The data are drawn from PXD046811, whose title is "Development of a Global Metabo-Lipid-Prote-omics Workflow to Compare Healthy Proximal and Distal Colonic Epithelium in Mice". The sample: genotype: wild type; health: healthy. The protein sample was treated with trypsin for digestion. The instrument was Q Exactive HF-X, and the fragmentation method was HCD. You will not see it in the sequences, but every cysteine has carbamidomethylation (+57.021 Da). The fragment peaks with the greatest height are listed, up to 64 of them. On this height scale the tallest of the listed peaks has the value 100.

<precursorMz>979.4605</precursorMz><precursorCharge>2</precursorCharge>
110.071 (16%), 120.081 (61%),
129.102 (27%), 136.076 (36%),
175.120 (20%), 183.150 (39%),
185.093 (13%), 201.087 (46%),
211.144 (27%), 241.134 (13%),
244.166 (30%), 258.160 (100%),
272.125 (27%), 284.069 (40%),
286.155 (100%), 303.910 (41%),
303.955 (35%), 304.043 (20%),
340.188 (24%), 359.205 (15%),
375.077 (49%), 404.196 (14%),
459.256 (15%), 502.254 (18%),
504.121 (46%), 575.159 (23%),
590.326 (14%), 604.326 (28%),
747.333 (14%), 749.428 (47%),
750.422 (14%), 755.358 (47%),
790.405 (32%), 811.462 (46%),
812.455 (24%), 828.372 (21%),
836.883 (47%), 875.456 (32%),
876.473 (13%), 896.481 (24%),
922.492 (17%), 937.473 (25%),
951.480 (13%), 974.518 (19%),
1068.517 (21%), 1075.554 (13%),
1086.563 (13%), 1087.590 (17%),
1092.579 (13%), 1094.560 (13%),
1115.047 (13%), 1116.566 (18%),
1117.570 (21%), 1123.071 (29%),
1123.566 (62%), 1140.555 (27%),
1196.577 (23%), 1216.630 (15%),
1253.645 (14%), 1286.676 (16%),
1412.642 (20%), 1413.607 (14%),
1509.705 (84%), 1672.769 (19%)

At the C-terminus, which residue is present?
R (arginine).

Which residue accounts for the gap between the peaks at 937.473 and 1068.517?
Taking the difference yields 131.044, in agreement with methionine (M), residue mass 131.040.

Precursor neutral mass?
It is 1956.906 Da, since (m/z − 1.00728) × 2 gives that value.

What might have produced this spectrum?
{"WVYPSEQMFWNAMLR": "secure"}

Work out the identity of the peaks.
a2 258.160
b2 286.155
y12 1509.705
Imm-F 120.081
y13++ 836.883
y12++ 755.358
Imm-Y 136.076
y6 790.405
y5 604.326
y7 937.473
y9 1196.577
y8 1068.517
y13-NH3++ 828.372
y11 1412.642
y1 175.120
y13 1672.769